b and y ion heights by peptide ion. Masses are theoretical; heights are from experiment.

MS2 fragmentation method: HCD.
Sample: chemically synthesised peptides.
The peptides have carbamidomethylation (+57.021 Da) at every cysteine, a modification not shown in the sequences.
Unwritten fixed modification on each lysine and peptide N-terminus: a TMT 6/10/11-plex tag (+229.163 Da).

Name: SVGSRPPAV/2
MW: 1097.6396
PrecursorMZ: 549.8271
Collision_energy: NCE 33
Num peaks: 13
118.086 1 y1
286.176 11 y3
317.202 21 b1
358.716 39 b5++
383.229 100 y4
416.271 17 b2
473.292 7 b3
491.288 22 b8++
560.324 9 b4
626.362 3 y6
683.383 20 y7
716.425 27 b5
782.452 15 y8

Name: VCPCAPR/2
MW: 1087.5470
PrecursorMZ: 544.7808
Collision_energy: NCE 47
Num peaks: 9
175.119 47 y1
272.172 25 y2
329.239 48 b1
343.209 9 y3
489.269 100 b2
503.239 5 y4
600.292 25 y5
746.353 27 b4
760.323 21 y6

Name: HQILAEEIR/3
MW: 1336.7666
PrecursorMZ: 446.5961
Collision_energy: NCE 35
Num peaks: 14
175.119 18 y1
184.118 8 b1++
248.147 100 b2++
288.203 33 y2
304.690 20 b3++
361.232 3 b4++
367.229 44 b1
417.246 8 y3
495.288 36 b2
546.288 10 y4
608.372 10 b3
617.325 32 y5
730.409 22 y6
843.493 3 y7

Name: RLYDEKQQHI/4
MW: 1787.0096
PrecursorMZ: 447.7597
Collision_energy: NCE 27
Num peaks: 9
132.102 5 y1
269.161 11 y2
389.226 8 b4++
421.920 5 b6+++
464.606 18 b7+++
506.293 5 y6++
507.293 100 b8+++
552.979 45 b9+++
760.435 3 b8++

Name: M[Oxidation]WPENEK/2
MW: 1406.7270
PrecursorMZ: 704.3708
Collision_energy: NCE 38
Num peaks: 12
376.276 42 y1
377.206 51 b1
423.232 7 y5++
505.318 13 y2
516.272 7 y6++
563.285 17 b2
619.361 28 y3
748.404 10 y4
789.380 3 b4
845.457 100 y5
903.423 2 b5
1031.536 25 y6